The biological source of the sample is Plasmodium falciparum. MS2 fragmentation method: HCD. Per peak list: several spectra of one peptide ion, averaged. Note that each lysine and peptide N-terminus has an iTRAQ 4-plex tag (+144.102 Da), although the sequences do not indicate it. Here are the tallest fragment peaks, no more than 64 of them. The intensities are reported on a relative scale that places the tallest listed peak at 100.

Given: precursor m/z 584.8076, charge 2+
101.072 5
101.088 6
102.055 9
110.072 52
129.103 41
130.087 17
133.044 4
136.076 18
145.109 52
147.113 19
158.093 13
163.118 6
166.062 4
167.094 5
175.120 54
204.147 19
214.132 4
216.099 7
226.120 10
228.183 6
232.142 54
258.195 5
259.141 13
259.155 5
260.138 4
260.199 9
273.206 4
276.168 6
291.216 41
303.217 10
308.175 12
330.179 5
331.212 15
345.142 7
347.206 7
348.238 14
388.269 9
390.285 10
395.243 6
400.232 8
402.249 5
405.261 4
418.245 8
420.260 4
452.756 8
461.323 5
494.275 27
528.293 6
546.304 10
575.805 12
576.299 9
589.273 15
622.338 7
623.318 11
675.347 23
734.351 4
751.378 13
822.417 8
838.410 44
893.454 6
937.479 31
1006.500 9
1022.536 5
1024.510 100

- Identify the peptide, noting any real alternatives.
  1. SVSQEFATR | secure

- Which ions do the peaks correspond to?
  y1 175.120
y2 276.168
y3 347.206
y4 494.275
y5 623.318
y6 751.378
y7 838.410
y8 937.479
b1 232.142
b2 331.212
b3 418.245
b4 546.304
b5 675.347
b6 822.417
b7 893.454
y1-NH3 158.093
y2-NH3 259.141
y3-NH3 330.179
y6-NH3 734.351
b3-H2O 400.232
b4-H2O 528.293
a1 204.147
a2 303.217
p-H2O++ 575.805
p-NH3++ 576.299
int. SQ 216.099
int. SQE 345.142
immonium Q 101.072
immonium E 102.055
cleaved tag 145.109